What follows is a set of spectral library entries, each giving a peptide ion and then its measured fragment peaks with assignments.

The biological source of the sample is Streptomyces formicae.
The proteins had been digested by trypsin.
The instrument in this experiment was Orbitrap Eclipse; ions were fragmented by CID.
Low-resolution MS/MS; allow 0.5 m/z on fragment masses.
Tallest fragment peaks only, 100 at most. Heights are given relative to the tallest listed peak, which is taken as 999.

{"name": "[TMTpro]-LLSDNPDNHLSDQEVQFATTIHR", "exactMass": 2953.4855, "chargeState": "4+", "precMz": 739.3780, "moz": [941.99, 942.50, 845.47, 698.40, 627.41, 991.47, 973.54, 991.99, 1055.48, 885.50, 733.48, 1056.01, 628.32, 884.62, 636.81, 708.35, 942.99, 846.51, 807.78, 992.47, 974.56, 877.89, 708.99, 847.42, 699.40, 884.11, 933.87, 637.40, 877.37, 933.42, 526.36, 927.80, 628.70, 1056.49, 703.68, 713.62, 704.55, 813.34, 928.19, 661.40, 478.78, 827.41, 755.90, 753.30, 956.43, 478.29, 712.34, 813.84, 785.85, 855.91, 886.03, 807.40, 712.87, 632.76, 808.53, 808.15, 423.20, 885.02, 791.00, 703.32, 623.22, 637.95, 670.45, 766.30, 665.40, 730.45, 721.50, 880.41, 848.39, 425.28, 814.45, 983.36, 891.45, 730.90, 943.43, 671.21, 1015.55, 715.42, 810.81, 622.37, 655.73, 721.88, 718.76, 834.44, 891.96, 537.42, 838.47, 704.06, 312.14, 579.65, 869.32, 723.82, 824.06, 786.38, 752.93, 531.41, 418.28, 993.04, 697.72, 791.43], "height": [999, 993, 715, 621, 605, 560, 557, 509, 457, 386, 367, 347, 330, 316, 314, 310, 307, 288, 273, 261, 247, 242, 237, 236, 225, 222, 219, 215, 207, 189, 187, 186, 176, 173, 165, 164, 163, 163, 160, 160, 148, 142, 140, 139, 139, 136, 135, 134, 132, 130, 128, 127, 127, 126, 122, 119, 117, 116, 113, 112, 110, 110, 110, 109, 108, 105, 102, 102, 102, 100, 99, 99, 99, 97, 96, 96, 95, 95, 94, 93, 92, 92, 91, 91, 91, 90, 89, 89, 88, 87, 87, 86, 85, 85, 81, 80, 80, 80, 79, 78], "ion": ["b14++", "", "y7+", "y6+", "y5+", "b15++", "y8+", "", "b16++", "", "b4+", "", "y5+ iso1", "", "", "", "", "y7+ iso1", "", "", "y8+ iso1", "", "", "", "y6+ iso1", "", "", "", "", "", "y4+", "", "", "", "", "", "", "", "", "", "", "", "b11++", "", "", "", "", "", "", "", "", "", "", "", "", "", "", "", "", "", "", "", "", "", "y11++", "", "", "", "", "y3+", "", "", "y15++", "", "", "", "", "b4-H2O+", "", "", "", "", "", "", "", "", "", "", "y2+", "", "", "", "", "", "", "b2+", "b1+", "", "", ""]}
Estimated probability: 99%